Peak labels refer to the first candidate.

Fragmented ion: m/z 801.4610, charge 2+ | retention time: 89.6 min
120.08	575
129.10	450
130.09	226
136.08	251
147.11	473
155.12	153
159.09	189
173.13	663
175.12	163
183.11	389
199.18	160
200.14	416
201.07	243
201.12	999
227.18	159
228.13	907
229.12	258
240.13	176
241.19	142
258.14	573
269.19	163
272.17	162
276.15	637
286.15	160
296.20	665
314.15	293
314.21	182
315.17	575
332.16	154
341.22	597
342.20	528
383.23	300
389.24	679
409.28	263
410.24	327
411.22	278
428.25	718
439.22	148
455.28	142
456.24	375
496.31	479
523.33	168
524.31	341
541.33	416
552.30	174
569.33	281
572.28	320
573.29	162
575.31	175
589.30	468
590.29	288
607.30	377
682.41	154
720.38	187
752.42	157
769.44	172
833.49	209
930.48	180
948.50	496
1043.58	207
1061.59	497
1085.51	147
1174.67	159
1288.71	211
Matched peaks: 129.10 y1-H2O | 130.09 y1-NH3 | 147.11 y1 | 159.09 immonium W | 173.13 a2 | 183.11 b2-H2O | 199.18 internal-LL-CO | 200.14 internal-LN-CO | 201.12 b2 | 227.18 internal-LL | 228.13 internal-LN | 229.12 internal-LD | 258.14 y2-H2O | 276.15 y2 | 296.20 b3-H2O | 314.21 b3 | 315.17 internal-SLN | 332.16 internal-IW(diox) | 341.22 internal-LNL | 342.20 internal-LLD | 389.24 y3 | 410.24 b4-H2O | 411.22 b4-NH3 | 428.25 b4 | 455.28 internal-LLDL | 456.24 internal-NLLD | 523.33 b5-H2O | 524.31 b5-NH3 | 541.33 b5 | 589.30 y4-H2O | 607.30 y4 | 752.42 b7-NH3 | 769.44 b7 | 930.48 y7-H2O | 948.50 y7 | 1043.58 y8-H2O | 1061.59 y8 | 1174.67 y9 | 1288.71 y10
Proposed peptide: LSLNLLDLIW(diox)LEK
Conf.: 90%
Modifications: dioxidation on W10
Elemental formula: C75H124N16O22
Precursor mass error: -0.1 ppm

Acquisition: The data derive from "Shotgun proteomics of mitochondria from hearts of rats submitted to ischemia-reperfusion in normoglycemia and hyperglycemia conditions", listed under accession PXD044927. Organism(s): Rattus norvegicus. Sample details: material: cardiac mitochondria; treatment: ex vivo ischemia-reperfusion; medium: hyperglycemic Krebs-Henseleit buffer. Enzymatic digestion was performed using trypsin. The mass spectrometer was Q Exactive HF.